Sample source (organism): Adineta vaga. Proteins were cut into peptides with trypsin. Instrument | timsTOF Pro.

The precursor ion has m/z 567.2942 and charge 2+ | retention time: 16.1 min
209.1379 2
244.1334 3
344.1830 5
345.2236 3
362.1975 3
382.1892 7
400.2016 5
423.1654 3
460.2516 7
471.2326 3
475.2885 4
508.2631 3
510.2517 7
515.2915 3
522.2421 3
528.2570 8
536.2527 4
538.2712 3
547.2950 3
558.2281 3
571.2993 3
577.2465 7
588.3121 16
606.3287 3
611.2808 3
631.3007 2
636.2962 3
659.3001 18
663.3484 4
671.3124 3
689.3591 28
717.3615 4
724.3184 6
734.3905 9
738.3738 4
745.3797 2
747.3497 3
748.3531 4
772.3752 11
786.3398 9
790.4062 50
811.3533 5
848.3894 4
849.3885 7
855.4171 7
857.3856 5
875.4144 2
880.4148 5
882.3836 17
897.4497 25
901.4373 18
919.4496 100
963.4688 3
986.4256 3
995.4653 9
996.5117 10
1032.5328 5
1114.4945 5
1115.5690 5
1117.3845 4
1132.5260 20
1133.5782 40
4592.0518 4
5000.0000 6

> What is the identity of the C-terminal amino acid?
R, arginine.

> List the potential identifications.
{"TIETTQDAVR": "99%"}

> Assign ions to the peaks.
344.1830: b3, 345.2236: y3, 460.2516: y4, 588.3121: y5, 689.3591: y6, 790.4062: y7, 901.4373: y8-H2O, 919.4496: y8, 1032.5328: y9, 1133.5782: precursor

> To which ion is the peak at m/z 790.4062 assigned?
Ion y7 is the peak at m/z 790.4062: the last 7 residues (TTQDAVR), charge 1+.

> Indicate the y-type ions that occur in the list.
y3, y4, y5, y6, y7, y8 and y9.

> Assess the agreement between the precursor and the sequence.
The calculated m/z equals 567.2935; accordingly, the error equals +1.3 ppm.